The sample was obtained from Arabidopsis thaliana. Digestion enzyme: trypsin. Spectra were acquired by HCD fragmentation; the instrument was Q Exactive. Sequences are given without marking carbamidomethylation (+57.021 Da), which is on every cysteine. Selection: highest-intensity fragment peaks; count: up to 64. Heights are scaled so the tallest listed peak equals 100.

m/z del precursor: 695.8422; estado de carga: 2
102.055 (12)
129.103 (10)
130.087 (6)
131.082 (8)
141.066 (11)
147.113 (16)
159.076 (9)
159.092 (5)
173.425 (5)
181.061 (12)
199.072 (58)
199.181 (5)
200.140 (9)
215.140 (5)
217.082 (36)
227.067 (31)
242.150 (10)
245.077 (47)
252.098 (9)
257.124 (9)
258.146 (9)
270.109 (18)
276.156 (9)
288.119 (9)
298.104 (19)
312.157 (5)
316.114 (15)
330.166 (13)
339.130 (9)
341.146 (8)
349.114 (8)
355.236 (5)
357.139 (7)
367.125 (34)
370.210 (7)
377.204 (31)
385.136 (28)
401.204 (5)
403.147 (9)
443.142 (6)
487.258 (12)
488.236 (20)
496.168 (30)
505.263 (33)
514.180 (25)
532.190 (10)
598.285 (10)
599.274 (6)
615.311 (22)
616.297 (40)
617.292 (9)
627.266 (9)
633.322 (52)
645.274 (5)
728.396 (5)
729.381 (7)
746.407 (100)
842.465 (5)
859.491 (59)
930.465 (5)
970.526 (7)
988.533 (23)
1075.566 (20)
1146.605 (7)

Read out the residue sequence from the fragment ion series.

The precursor, m/z 695.8422 with charge state 2+, has neutral mass 1389.670 Da.

With water plus a proton (19.018) as the starting point, the y ladder from the C-terminus reads:
y1 147.113: +128.095 = K
y2 276.156: +129.043 = E
y3 377.204: +101.048 = T
y4 505.263: +128.059 = Q
y5 633.322: +128.059 = Q
y6 746.407: +113.085 = L/I
y7 859.491: +113.084 = L/I
y8 988.533: +129.042 = E
y9 1075.566: +87.033 = S
y10 1146.605: +71.039 = A
From the end of the y ladder to the whole peptide (MH+): 244.07 = a mass that would fit D + E, or M(+15.99) + P

Starting from a proton (1.007), the b series reads from the N-terminus:
b2 245.077: +244.070 = a mass that would fit D + E, or M(+15.99) + P
b3 316.114: +71.037 = A
b4 403.147: +87.033 = S
b5 532.190: +129.043 = E
b6 645.274: +113.084 = L/I

Combined: (244.070 Da)ASELLQQTEK. These steps give only the mass of each gap. L = Leu or Ile.

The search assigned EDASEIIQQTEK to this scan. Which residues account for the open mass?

Gap 244.070 -> ED (244.070)
Peptide mass: 1389.662 Da (calculated).

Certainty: very high
What each peak is:
mz,ion
147.113,y(1)+
276.156,y(2)+
377.204,y(3)+
505.263,y(4)+
633.322,y(5)+
746.407,y(6)+
859.491,y(7)+
988.533,y(8)+
1075.566,y(9)+
1146.605,y(10)+
245.077,b(2)+
316.114,b(3)+
403.147,b(4)+
532.190,b(5)+
645.274,b(6)+
129.103,y(1)-H2O+
130.087,y(1)-NH3+
258.146,y(2)-H2O+
488.236,y(4)-NH3+
615.311,y(5)-H2O+
616.297,y(5)-NH3+
728.396,y(6)-H2O+
729.381,y(6)-NH3+
842.465,y(7)-NH3+
970.526,y(8)-H2O+
227.067,b(2)-H2O+
298.104,b(3)-H2O+
385.136,b(4)-H2O+
514.180,b(5)-H2O+
627.266,b(6)-H2O+
102.055,a(1)+
217.082,a(2)+
288.119,a(3)+
131.082,AS-CO internal
141.066,AS-H2O internal
159.076,AS internal
242.150,IQ internal
257.124,QQ internal
312.157,SEI-H2O internal
330.166,SEI internal
355.236,IIQ internal
370.210,IQQ internal
401.204,ASEI internal